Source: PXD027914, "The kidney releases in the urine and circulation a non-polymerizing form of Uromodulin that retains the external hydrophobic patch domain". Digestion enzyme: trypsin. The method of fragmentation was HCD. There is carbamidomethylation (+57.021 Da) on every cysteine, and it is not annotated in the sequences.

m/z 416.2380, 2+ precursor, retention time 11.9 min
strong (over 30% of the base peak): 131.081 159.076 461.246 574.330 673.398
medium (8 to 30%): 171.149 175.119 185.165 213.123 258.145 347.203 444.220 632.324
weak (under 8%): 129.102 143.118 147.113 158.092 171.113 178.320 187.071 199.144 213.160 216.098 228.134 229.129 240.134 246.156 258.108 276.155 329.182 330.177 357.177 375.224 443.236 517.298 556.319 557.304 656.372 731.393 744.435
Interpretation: SAVLNTAR
P(correct): 0.99
Modifications: none
Molecular formula: C34H62N12O12
Error: +0.5 ppm
Cleavages seen: 7 of 7
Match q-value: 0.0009
Neutral mass: 830.461 Da
Peak labels: 175.119 y1, 246.156 y2, 347.203 y3, 461.246 y4, 574.330 y5, 673.398 y6, 744.435 y7, 159.076 b2, 258.145 b3, 158.092 y1-NH3, 229.129 y2-NH3, 330.177 y3-NH3, 443.236 y4-H2O, 444.220 y4-NH3, 556.319 y5-H2O, 557.304 y5-NH3, 656.372 y6-NH3, 240.134 b3-H2O, 131.081 a2, 143.118 internal AV-CO, 171.113 internal AV, 185.165 internal VL-CO, 213.160 internal VL, 216.098 internal NT, 228.134 internal LN, 329.182 internal LNT
Looks chimeric with: VVDAAVEK (2+, m/z 415.74): 147.113 y1, 199.144 b2, 276.155 y2, 375.224 y3, 517.298 y5, 632.324 y6, 731.393 y7